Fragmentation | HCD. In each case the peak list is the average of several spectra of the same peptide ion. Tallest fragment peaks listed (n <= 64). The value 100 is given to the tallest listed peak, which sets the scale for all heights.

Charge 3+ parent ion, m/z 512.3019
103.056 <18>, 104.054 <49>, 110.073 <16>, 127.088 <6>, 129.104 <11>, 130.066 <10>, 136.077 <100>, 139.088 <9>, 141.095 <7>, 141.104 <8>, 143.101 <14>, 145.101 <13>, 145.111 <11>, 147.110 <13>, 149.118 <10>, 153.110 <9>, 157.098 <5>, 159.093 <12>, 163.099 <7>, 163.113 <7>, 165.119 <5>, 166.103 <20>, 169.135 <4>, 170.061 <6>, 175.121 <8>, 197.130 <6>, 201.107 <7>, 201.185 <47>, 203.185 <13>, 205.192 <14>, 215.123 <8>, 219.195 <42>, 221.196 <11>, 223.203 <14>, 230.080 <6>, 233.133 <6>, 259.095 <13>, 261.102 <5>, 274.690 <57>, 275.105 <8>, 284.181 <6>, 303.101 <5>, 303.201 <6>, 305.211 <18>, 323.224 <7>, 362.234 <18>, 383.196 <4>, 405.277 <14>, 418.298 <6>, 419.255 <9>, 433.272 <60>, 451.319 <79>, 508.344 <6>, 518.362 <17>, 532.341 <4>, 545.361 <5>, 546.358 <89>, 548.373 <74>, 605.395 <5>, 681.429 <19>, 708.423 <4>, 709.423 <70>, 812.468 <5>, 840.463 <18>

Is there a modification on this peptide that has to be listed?
The answer is yes: an iTRAQ 8-plex tag on the N-terminus and an iTRAQ 8-plex tag on K8.

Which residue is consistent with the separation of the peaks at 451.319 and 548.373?
Between the peaks lies a gap of 97.054, matching proline (P), for which the residue mass is 97.053.

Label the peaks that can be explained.
104.054 immonium M, 136.077 immonium Y, 274.690 y2²⁺, 305.211 tag ion, 362.234 b1, 405.277 a2, 433.272 b2, 451.319 y1, 518.362 a3, 546.358 b3, 548.373 y2, 681.429 a4, 709.423 b4, 812.468 a5, 840.463 b5

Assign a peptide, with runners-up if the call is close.
[iTRAQ8plex]-GALYMFPK[iTRAQ8plex] [very high]

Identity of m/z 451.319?
You are looking at y1 at m/z 451.319, which corresponds to the last residue (K), charge 1+.

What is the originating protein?
Glutamate-pyruvate aminotransferase AlaA (alaA, P0A959), residues 330 to 337.

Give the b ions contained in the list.
b1, b2, b3, b4 and b5.

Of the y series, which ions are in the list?
y1 and y2.